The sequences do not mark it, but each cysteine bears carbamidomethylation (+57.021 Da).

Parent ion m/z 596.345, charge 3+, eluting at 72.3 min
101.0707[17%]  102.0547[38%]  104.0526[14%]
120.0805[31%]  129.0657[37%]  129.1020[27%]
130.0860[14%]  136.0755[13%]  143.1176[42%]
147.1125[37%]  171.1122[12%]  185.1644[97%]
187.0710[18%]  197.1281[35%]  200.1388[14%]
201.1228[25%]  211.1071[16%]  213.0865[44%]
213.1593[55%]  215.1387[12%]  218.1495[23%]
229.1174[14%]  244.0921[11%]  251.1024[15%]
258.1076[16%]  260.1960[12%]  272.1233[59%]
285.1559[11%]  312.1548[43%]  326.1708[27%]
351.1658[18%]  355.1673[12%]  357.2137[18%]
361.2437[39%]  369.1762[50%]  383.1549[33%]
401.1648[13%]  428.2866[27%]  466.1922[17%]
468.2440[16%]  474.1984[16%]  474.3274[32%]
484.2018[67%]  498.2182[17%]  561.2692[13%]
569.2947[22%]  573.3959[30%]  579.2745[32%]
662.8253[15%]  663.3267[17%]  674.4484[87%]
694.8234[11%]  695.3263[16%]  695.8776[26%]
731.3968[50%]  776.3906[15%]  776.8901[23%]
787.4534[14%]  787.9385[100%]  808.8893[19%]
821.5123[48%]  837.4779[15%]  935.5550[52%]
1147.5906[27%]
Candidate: IVLASGRPTYGLMPIAK 0.70; else IVLASGRPTYGLMPLAK 0.20
The sequence fits with Ile and with Leu.
Annotation (top candidate): 104.0526 [immonium M], 129.1020 [y1-H2O], 130.0860 [y1-NH3], 136.0755 [immonium Y], 147.1125 [y1], 185.1644 [a2], 200.1388 [y2-H2O], 201.1228 [y2-NH3], 213.1593 [b2], 218.1495 [y2], 428.2866 [y4], 695.8776 [y13++], 731.3968 [y14++], 787.9385 [y15++], 837.4779 [y16++]
Another precursor seems to contribute: AGENFTVITLK, charge 2, m/z 596.83; its peaks: 129.0657 [b2], 258.1076 [b3], 260.1960 [y2], 361.2437 [y3], 474.3274 [y4], 573.3959 [y5], 674.4484 [y6], 821.5123 [y7], 935.5550 [y8]

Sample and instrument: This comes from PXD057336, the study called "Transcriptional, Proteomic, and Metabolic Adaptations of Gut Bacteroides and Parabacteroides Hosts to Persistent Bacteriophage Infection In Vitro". The study asks how gut Bacteroides and Parabacteroides hosts adapt to persistent phage infection (crAss-like and other phages), allowing phage and host to coexist. Four phage-host pairs were serially co-cultured with phage, or without phage as controls, for 5 days in FAB medium, with 4 biological replicates each. Cell pellets and culture supernatants were collected at mid-log phase on day 5 for proteomics. Digestion of the proteins employed trypsin. How were the spectra acquired? On Orbitrap Exploris 480, using HCD.